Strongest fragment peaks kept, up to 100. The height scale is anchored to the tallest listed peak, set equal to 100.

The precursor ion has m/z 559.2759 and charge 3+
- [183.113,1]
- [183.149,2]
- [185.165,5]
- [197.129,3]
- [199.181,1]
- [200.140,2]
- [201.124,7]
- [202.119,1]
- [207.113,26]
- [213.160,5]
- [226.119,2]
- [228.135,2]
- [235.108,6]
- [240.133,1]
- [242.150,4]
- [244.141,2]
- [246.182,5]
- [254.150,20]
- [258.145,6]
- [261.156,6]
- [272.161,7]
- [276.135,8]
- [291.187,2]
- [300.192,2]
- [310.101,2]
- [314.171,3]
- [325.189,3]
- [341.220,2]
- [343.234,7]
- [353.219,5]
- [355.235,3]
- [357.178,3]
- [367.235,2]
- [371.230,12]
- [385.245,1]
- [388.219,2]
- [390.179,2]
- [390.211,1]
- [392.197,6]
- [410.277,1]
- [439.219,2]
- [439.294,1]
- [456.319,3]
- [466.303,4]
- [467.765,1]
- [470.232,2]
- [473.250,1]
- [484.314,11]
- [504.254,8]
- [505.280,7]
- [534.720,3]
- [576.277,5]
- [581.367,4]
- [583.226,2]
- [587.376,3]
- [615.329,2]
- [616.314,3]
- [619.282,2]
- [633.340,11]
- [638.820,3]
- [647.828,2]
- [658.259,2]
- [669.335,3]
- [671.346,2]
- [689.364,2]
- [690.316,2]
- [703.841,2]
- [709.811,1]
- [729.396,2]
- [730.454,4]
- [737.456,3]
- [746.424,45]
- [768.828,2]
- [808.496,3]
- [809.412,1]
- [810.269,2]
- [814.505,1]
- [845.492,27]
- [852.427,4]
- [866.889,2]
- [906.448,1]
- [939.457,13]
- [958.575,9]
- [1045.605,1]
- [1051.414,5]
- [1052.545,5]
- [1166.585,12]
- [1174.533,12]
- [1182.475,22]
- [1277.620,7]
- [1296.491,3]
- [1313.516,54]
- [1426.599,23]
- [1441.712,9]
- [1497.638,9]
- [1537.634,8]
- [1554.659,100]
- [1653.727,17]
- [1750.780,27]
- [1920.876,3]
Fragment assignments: 207.113 -> a2+, 235.108 -> b2+, 258.145 -> y2-H2O+, 439.219 -> y3+, 470.232 -> y7++, 576.277 -> y4+, 638.820 -> y10-H2O++, 647.828 -> y10++, 671.346 -> y5-H2O+, 689.364 -> y5+, 852.427 -> y6+, 939.457 -> y7+, 1052.545 -> y8+, 1166.585 -> y9+, 1277.620 -> y10-NH3+, 1441.712 -> y11+
Putative peptide: SFFQNLSYLHYEK - 0.99
Mods: none; Molecular formula: C80H110N18O22; Monoisotopic mass: 1674.8042 Da; Precursor mass error: +1.0 ppm; Intensity explained: 15%; Protein match: Protein DOP1 (DOP1, Q03921); Location: 1664-1676; Neutral mass: 1674.806 Da

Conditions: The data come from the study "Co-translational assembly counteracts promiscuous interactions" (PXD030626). The sample was sourced from Saccharomyces cerevisiae. Sample conditions: material: affinity pull-down eluate. Proteins were digested with trypsin. MS used: Orbitrap Fusion Lumos. Fragment peaks have been charge-reduced to 1+ wherever their charge could be determined.